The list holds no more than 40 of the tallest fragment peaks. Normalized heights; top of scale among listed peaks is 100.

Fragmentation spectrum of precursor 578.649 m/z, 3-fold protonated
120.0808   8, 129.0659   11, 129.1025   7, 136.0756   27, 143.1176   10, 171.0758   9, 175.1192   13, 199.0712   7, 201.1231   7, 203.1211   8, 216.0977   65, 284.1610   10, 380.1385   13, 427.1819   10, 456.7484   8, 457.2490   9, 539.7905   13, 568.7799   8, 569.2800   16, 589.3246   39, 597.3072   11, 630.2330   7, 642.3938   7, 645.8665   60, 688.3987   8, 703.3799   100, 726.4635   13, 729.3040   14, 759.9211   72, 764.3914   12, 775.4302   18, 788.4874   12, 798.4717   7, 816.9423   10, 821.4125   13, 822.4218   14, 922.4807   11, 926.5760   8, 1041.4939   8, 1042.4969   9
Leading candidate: TNIDIVRPVEGGPNPR (99%)
Modifications: none
Elemental formula: C74H124N24O24
Calculated monoisotopic mass: 1732.9220 Da
Explained intensity: 58%
Bond coverage: 9 of 15
Neutral mass: 1732.925 Da
Stretches of unproven order: P8-E10, G11-P15
Assignments: y13++ at 703.3799, y14++ at 759.9211, b2 at 216.0977, y12++ at 645.8665, y11++ at 589.3246, y10++ at 539.7905, y1 at 175.1192, y9 at 922.4807, y6 at 597.3072, y15++ at 816.9423, b4-NH3 at 427.1819, b2-NH3 at 199.0712

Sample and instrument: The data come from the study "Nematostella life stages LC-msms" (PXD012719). The sample was sourced from Nematostella vectensis. Proteolytic enzyme: trypsin. Fragment spectra were generated by HCD and measured on Q Exactive.